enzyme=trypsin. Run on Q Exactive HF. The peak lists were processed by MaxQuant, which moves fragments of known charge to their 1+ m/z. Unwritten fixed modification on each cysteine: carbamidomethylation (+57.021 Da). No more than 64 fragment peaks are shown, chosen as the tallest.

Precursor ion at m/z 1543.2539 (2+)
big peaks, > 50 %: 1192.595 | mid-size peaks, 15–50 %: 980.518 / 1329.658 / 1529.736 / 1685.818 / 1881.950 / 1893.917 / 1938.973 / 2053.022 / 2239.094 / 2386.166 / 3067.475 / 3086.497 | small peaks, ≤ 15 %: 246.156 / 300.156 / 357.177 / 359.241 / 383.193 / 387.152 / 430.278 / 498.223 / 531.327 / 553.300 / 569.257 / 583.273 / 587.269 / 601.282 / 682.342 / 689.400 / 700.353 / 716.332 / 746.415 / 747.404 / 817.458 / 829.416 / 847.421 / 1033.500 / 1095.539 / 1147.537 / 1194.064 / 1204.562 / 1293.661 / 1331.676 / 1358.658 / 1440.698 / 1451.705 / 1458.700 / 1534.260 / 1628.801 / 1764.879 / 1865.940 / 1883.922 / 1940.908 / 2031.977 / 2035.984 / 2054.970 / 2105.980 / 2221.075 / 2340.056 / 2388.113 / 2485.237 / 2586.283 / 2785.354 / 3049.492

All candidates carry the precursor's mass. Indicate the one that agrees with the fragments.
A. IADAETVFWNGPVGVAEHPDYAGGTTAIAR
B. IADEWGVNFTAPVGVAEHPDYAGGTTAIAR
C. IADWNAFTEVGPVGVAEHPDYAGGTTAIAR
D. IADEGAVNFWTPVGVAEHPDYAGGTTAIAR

A, IADAETVFWNGPVGVAEHPDYAGGTTAIAR. For the b and y ions, the match counts are 32 for A, 21 for B, 23 for C and 21 for D.

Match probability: 0.99
Annotation: y(12) 1192.595 | y(22) 2239.094 | y(15) 1529.736 | y(10) 980.518 | y(20) 1938.973 | y(13) 1329.658 | y(21) 2053.022 | y(19) 1881.950 | y(23) 2386.166 | b(18) 1893.917 | y(17) 1685.818 | y(14) 1458.700 | b(7)-H2O 682.342 | y(8) 746.415 | y(9) 817.458 | b(7) 700.353 | y(25) 2586.283 | b(6)-H2O 583.273 | b(9) 1033.500 | b(6) 601.282 | y(16) 1628.801 | y(24) 2485.237 | b(8)-H2O 829.416 | b(11) 1204.562 | y(2) 246.156 | y(25) 2+ 1293.661 | y(11) 1095.539 | y(21)-NH3 2035.984 | parent-H2O 2+ 1534.260 | b(20) 2105.980 | b(8) 847.421 | y(4) 430.278 | ADAE internal 387.152 | y(22)-H2O 2221.075 | y(3) 359.241 | b(14)-NH3 1440.698 | GVAE internal 357.177 | y(7) 689.400 | PVGVAE internal 553.300 | y(5) 531.327 | b(3) 300.156 | b(10) 1147.537